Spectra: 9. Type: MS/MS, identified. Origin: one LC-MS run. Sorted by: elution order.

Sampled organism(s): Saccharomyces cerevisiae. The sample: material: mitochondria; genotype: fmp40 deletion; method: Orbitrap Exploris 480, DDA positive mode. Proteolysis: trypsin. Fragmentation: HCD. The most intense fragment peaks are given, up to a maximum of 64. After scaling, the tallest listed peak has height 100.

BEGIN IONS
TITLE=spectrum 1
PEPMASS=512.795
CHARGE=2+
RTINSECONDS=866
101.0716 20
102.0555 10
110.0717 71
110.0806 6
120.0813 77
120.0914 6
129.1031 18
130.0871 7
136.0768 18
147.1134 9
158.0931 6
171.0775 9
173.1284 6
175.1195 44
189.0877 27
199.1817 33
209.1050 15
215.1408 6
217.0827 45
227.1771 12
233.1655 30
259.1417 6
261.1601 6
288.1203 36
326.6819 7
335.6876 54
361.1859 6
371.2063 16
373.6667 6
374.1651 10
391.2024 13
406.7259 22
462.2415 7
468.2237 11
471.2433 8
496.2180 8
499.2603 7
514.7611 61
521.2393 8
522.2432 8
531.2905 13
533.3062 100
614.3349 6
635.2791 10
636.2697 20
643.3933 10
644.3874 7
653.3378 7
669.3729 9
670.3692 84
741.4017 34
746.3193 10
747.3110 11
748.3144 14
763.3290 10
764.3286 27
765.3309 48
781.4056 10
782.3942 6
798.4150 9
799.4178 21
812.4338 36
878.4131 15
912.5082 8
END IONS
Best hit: LLEGISHQK
Probability: 90%
Molecular formula: C45H77N13O14 | Calculated monoisotopic mass: 1023.5713 Da | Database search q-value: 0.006
Annotation: 101.07 -> Imm-Q, 102.06 -> Imm-E, 110.07 -> Imm-H, 129.10 -> y1-H2O, 130.09 -> y1-NH3, 147.11 -> y1, 199.18 -> a2, 227.18 -> b2, 391.20 -> y7-NH3++, 499.26 -> y4, 669.37 -> y6, 798.42 -> y7

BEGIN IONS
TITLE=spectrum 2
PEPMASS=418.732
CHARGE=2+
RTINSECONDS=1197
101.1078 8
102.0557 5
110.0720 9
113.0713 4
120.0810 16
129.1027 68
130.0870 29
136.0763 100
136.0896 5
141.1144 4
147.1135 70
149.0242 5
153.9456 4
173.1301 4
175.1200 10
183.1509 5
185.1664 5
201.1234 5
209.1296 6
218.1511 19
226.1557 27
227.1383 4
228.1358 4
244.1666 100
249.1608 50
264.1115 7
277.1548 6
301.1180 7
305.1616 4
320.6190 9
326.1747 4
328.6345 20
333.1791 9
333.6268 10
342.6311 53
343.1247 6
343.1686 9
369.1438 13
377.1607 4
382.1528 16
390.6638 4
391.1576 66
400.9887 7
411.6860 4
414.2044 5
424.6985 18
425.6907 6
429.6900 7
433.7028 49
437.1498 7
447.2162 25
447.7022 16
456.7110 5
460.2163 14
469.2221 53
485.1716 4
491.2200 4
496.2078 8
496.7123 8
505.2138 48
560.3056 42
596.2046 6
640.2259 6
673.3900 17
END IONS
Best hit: YILNDAK
Probability: 99%
Molecular formula: C38H61N9O12 | Calculated monoisotopic mass: 835.4440 Da | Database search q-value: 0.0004
Annotation: 101.11 -> Imm-K, 129.10 -> y1-H2O, 130.09 -> y1-NH3, 136.08 -> Imm-Y, 147.11 -> y1, 201.12 -> y2-NH3, 218.15 -> y2, 249.16 -> a2, 277.15 -> b2, 301.12 -> int NDA, 333.18 -> y3, 447.22 -> y4, 560.31 -> y5, 673.39 -> y6

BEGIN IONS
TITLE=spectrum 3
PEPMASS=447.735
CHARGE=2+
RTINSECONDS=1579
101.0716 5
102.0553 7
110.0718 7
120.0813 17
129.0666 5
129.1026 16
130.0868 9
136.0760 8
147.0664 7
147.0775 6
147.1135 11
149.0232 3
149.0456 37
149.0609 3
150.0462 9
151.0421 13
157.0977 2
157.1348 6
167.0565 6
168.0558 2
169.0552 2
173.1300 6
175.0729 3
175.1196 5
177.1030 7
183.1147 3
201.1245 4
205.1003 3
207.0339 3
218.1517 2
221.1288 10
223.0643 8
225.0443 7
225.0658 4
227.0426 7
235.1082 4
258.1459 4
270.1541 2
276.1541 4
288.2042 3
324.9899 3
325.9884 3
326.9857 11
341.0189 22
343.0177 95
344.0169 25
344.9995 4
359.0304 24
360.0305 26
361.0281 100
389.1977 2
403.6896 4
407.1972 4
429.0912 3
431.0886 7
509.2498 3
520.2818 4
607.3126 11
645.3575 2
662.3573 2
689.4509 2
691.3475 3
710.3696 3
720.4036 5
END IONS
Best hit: SSISLMEK
Probability: 90%
Molecular formula: C37H67N9O14S | Calculated monoisotopic mass: 893.4528 Da | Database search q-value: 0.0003
Annotation: 102.06 -> Imm-E, 129.10 -> y1-H2O, 130.09 -> y1-NH3, 147.08 -> a2, 147.11 -> y1, 175.07 -> b2, 258.15 -> y2-H2O, 276.15 -> y2, 407.20 -> y3, 520.28 -> y4, 607.31 -> y5, 720.40 -> y6

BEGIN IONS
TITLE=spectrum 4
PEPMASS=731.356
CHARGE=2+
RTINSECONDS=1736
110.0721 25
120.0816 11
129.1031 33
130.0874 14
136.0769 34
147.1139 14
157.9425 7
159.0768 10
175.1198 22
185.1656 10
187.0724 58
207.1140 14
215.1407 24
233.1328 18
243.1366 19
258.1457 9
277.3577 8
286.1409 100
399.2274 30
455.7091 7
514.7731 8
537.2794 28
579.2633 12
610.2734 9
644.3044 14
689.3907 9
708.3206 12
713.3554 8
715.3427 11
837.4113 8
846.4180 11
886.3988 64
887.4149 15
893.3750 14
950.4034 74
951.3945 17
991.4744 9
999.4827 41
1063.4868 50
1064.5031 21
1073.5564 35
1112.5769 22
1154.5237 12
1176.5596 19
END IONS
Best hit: DAVILGNAEM[+15.9949]QER
Probability: 99%
Molecular formula: C59H100N18O23S | Calculated monoisotopic mass: 1460.6929 Da | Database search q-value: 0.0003
Annotation: 159.08 -> a2, 175.12 -> y1, 187.07 -> b2, 258.15 -> a3, 286.14 -> b3, 399.23 -> b4, 579.26 -> y4, 644.30 -> y5-CH4SO, 715.34 -> y6-CH4SO, 886.40 -> y8-CH4SO, 893.38 -> y7, 950.40 -> y8, 999.48 -> y9-CH4SO, 1063.49 -> y9, 1112.58 -> y10-CH4SO, 1176.56 -> y10

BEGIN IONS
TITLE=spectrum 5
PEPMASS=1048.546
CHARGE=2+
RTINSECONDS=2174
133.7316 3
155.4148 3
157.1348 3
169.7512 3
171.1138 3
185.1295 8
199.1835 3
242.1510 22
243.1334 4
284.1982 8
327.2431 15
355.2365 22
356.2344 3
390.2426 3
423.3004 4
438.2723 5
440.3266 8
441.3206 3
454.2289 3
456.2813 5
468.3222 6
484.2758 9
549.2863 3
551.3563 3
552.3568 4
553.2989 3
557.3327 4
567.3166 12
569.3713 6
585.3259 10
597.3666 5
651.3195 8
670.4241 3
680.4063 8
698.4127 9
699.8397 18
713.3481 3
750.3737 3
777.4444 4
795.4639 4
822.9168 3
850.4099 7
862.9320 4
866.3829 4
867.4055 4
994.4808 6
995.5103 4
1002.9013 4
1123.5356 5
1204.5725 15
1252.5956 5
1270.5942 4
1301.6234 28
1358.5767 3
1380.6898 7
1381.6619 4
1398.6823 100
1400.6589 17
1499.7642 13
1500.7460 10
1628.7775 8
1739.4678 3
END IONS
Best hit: ALGLLETPPPQESTEKEEK
Probability: 99%
Molecular formula: C91H150N22O34 | Calculated monoisotopic mass: 2095.0685 Da | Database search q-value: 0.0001
Annotation: 157.13 -> a2, 171.11 -> int LG, 185.13 -> b2, 242.15 -> b3, 243.13 -> int LE, 284.20 -> int LGL, 327.24 -> a4, 355.24 -> b4, 440.33 -> a5, 468.32 -> b5, 569.37 -> a6, 597.37 -> b6, 651.32 -> y11++, 680.41 -> b7-H2O, 698.41 -> b7, 699.84 -> y12++, 750.37 -> y13++, 777.44 -> b8-H2O, 795.46 -> b8, 850.41 -> y7, 862.93 -> y15-NH3++, 1204.57 -> y10, 1301.62 -> y11, 1380.69 -> y12-H2O, 1381.66 -> y12-NH3, 1398.68 -> y12, 1628.78 -> y14

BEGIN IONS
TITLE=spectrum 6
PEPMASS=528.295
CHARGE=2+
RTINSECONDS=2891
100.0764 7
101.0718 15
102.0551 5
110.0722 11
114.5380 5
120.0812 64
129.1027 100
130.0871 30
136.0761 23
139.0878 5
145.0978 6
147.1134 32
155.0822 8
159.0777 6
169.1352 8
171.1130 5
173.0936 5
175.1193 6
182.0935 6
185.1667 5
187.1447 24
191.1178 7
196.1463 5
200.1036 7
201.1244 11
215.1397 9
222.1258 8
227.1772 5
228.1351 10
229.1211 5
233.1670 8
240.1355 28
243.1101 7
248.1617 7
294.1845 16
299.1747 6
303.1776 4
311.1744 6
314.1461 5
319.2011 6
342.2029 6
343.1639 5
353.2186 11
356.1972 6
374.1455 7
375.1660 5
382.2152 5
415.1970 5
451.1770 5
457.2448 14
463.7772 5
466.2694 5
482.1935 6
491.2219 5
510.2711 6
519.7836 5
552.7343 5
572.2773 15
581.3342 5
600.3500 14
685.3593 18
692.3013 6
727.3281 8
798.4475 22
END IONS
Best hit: EKLLDYFK
Probability: 99%
Molecular formula: C51H78N10O14 | Calculated monoisotopic mass: 1054.5699 Da | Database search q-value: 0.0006
Annotation: 102.06 -> a1, 120.08 -> Imm-F, 129.10 -> y1-H2O, 130.09 -> y1-NH3, 136.08 -> Imm-Y, 147.11 -> y1, 201.12 -> int LD-CO, 227.18 -> int LL, 229.12 -> int LD, 240.14 -> b2-H2O, 294.18 -> y2, 342.20 -> int LLD, 353.22 -> b3-H2O, 457.24 -> y3, 463.78 -> y7++, 519.78 -> p-NH3++, 572.28 -> y4, 581.33 -> b5-H2O, 685.36 -> y5, 798.45 -> y6

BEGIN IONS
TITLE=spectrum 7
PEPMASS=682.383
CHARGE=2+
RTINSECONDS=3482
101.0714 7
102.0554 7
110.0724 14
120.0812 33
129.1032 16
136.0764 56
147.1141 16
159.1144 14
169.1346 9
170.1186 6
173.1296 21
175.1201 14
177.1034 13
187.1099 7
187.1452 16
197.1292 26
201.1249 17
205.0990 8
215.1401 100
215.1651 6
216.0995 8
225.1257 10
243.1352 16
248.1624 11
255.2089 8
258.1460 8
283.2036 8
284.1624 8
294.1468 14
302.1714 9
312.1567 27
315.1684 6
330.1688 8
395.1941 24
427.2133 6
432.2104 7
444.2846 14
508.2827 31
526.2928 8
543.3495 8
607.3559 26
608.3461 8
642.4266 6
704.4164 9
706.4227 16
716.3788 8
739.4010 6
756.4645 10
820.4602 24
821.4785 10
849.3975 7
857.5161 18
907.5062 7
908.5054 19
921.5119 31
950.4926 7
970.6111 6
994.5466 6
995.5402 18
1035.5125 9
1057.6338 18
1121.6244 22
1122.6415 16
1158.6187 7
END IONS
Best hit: EISLTNVVLM[+15.9949]TK
Probability: 99%
Molecular formula: C59H106N14O20S | Calculated monoisotopic mass: 1362.7429 Da | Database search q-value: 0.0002
Annotation: 102.06 -> a1, 129.10 -> y1-H2O, 147.11 -> y1, 173.13 -> int IS-CO, 201.12 -> int IS, 215.14 -> a2, 216.10 -> int TN, 225.13 -> b2-H2O, 243.14 -> b2, 248.16 -> y2, 302.17 -> a3, 312.16 -> b3-H2O, 315.17 -> int TNV, 330.17 -> b3, 395.19 -> y3, 444.28 -> y4-CH4SO, 508.28 -> y4, 526.29 -> b5-H2O, 543.35 -> y5-CH4SO, 607.36 -> y5, 642.43 -> y6-CH4SO, 706.42 -> y6, 739.40 -> b7-H2O, 756.46 -> y7-CH4SO, 820.46 -> y7, 857.52 -> y8-CH4SO, 921.51 -> y8, 1057.63 -> y10-CH4SO, 1121.62 -> y10

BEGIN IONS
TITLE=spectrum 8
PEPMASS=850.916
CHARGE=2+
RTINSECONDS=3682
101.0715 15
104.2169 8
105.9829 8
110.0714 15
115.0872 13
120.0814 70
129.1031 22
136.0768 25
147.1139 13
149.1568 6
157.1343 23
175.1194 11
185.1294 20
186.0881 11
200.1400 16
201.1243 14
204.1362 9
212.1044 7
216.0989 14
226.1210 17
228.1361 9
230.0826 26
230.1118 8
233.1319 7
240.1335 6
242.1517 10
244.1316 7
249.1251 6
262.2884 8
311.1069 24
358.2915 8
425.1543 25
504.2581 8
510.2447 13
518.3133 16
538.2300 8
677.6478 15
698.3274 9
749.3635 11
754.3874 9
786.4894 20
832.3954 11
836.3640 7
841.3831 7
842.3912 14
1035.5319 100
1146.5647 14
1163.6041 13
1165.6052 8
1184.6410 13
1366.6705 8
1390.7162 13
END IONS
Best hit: YM[+15.9949]NLQPFGTDVMLR
Probability: 90%
Molecular formula: C75H117N19O22S2 | Calculated monoisotopic mass: 1699.8062 Da | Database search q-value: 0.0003
Annotation: 101.07 -> Imm-Q, 120.08 -> Imm-F, 136.08 -> Imm-Y, 175.12 -> y1, 200.14 -> int NL-CO, 226.12 -> int QP, 228.14 -> int NL, 242.15 -> int LQ, 311.11 -> b2, 425.15 -> b3, 518.31 -> y4, 538.23 -> b4, 842.39 -> p-NH3++, 1035.53 -> y9, 1146.56 -> y10-NH3, 1390.72 -> y12

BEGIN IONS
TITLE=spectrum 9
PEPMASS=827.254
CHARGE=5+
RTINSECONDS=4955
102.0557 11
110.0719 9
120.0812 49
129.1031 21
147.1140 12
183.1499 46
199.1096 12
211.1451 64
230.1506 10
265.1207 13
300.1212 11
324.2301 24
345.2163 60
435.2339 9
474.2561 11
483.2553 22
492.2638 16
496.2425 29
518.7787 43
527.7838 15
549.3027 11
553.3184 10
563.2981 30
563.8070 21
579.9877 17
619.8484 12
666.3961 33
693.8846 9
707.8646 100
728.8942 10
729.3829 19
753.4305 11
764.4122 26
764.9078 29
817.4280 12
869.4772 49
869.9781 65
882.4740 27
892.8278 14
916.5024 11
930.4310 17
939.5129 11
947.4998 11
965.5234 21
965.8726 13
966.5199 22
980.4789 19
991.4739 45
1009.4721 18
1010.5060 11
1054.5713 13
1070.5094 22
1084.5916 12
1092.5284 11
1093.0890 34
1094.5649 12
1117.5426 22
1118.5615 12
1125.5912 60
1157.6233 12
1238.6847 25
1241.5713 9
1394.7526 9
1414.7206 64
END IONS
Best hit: ERLPGISETAAIFAGVDVTKEPIPIIPTVHYNMGGIPTK
Probability: 99%
Molecular formula: C188H303N47O55S | Calculated monoisotopic mass: 4131.2078 Da | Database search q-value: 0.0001
Annotation: 102.06 -> a1, 110.07 -> Imm-H, 120.08 -> Imm-F, 129.10 -> y1-H2O, 147.11 -> y1, 183.15 -> int LP-CO, 199.11 -> int PT, 211.15 -> int LP, 230.15 -> y2-H2O, 324.23 -> int IPI, 345.22 -> y3, 483.26 -> b9-H2O++, 492.26 -> b9++, 518.78 -> b10-H2O++, 527.78 -> b10++, 553.32 -> b5, 563.30 -> b11++, 579.99 -> y16+++, 619.85 -> b12++, 666.40 -> b6, 707.86 -> y13++, 728.89 -> b14++, 753.43 -> b7, 764.41 -> y14++, 764.91 -> y14++ isotope, 817.43 -> y8, 869.48 -> y16++, 869.98 -> y16++ isotope, 882.47 -> b8, 892.83 -> y25+++, 916.50 -> y26+++, 965.52 -> y27+++, 980.48 -> y9, 1054.57 -> b10, 1093.09 -> b21++, 1117.54 -> y10, 1125.59 -> b11, 1238.68 -> b12, 1414.72 -> y13